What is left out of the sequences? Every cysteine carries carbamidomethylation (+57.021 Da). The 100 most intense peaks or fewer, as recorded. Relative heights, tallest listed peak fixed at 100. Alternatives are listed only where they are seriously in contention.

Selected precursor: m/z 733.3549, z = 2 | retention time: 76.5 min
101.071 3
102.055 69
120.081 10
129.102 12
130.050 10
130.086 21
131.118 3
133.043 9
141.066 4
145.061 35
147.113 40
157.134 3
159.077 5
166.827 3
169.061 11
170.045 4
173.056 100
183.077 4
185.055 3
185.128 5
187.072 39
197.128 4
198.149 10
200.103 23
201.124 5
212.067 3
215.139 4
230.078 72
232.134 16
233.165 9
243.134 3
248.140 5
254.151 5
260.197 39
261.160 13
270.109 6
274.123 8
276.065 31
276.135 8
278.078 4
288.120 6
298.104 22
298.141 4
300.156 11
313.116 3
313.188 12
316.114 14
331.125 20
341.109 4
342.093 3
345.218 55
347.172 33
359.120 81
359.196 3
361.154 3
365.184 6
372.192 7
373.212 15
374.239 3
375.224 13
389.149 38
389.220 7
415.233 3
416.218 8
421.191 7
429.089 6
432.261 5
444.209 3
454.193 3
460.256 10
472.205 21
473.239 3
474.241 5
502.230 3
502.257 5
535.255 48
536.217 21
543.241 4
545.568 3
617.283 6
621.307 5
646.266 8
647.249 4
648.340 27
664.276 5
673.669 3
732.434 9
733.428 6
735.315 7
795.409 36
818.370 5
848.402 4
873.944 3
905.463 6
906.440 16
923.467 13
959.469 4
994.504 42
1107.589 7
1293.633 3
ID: (carb)-EGEIAQFLCDIK, probability 99%
Backbone bonds with an ion: 11 of 11
From protein: AH receptor-interacting protein (AIP, O00170)
Protein positions: 82-93
Taxon: Homo sapiens
Precursor neutral mass: 1464.695 Da
Interpreted peaks:
- b1, 173.056
- b3, 359.120
- b2, 230.078
- immonium E, 102.055
- y4, 535.255
- y8, 994.504
- y1, 147.113
- int(GE), 187.072
- y2, 260.197
- int(LCD), 389.149
- y6, 795.409
- a1, 145.061
- int(AQF), 347.172
- int(CD), 276.065
- y5, 648.340
- int(AQ), 200.103
- int(FLCD), 536.217
- b4, 472.205
- y1-NH3, 130.086
- a3, 331.125
- y7-NH3, 906.440
- int(FL), 261.160
- y3, 375.224
- y7, 923.467
- int(IAQ), 313.188
- y1-H2O, 129.102
- int(GE-H2O), 169.061
- int(GEI), 300.156
- int(IAQF), 460.256
- immonium F, 120.081
- int(FL-CO), 233.165
- immonium C(cam), 133.043
- int(LC), 274.123
- int(QF), 276.135
- y9, 1107.589
- int(FLC), 421.191
- int(QFL), 389.220
- y7-H2O, 905.463
- int(IA), 185.128
- int(QF-CO), 248.140
- int(GE-CO), 159.077
- b7, 818.370
- b5, 543.241
- b3-H2O, 341.109
- int(EI-CO), 215.139
- int(EI), 243.134
- b4-H2O, 454.193
- int(IA-CO), 157.134
- immonium Q, 101.071
- a4, 444.209
- int(LCDI), 502.230
- b2-H2O, 212.067

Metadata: Sample from Homo sapiens. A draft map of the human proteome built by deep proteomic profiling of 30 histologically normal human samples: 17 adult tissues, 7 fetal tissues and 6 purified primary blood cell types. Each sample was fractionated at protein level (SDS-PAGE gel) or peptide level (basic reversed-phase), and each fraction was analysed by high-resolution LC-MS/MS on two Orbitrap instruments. Conditions of this sample: clinical group: histologically normal; time: adult; material: CD4+ T cells; extract: basic reversed-phase peptide fractionation; method: basic reversed-phase fractionation, LTQ Orbitrap Velos; fraction: 06. The digestion used trypsin. Tandem mass spectra were obtained by HCD.